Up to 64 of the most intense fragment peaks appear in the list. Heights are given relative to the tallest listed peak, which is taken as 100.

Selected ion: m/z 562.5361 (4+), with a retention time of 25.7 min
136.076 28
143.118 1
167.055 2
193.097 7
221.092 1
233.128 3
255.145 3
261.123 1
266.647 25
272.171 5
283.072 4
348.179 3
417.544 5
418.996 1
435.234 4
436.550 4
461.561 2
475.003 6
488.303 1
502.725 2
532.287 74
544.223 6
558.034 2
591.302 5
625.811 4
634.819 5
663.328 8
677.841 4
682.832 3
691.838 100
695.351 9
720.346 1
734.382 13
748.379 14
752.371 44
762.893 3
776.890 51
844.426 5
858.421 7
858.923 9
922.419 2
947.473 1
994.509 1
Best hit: R[Dimethyl]GNMPQR[Dimethyl]GGGGGSGGIGYPYPR (30%)
Assigned peaks:
b15²⁺	691.838
y4	532.287
b17²⁺	776.890
y6	752.371
immonium Y	136.076
y4²⁺	266.647
b16²⁺	748.379
y5	695.351
b18²⁺ isotope	858.923
b14²⁺	663.328
b18²⁺	858.421
GY-CO internal	193.097
b12²⁺	591.302
b13²⁺	634.819
y2	272.171
y3	435.234
b13-H2O²⁺	625.811
b15-H2O²⁺	682.832
YP-CO internal	233.128
y2-NH3	255.145
y5²⁺	348.179
p-H2O⁴⁺	558.034
b15³⁺	461.561
YP internal	261.123
GY internal	221.092

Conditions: Protease used: trypsin. The spectra come from Orbitrap Fusion Lumos, and fragmentation was by HCD.